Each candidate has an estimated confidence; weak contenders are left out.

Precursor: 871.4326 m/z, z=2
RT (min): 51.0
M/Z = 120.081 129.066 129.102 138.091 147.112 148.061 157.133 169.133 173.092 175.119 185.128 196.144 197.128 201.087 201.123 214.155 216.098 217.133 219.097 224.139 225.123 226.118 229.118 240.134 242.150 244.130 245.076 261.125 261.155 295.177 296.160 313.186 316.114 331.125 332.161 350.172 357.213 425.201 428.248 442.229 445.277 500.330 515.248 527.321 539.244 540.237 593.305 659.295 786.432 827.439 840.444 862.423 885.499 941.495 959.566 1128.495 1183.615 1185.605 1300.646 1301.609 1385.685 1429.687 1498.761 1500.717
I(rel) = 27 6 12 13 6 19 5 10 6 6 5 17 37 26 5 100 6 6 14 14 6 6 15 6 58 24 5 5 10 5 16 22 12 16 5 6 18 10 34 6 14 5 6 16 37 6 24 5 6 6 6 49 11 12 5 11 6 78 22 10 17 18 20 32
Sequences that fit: not identified

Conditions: The protein sample was treated with trypsin for digestion. The experiment used HCD for fragmentation.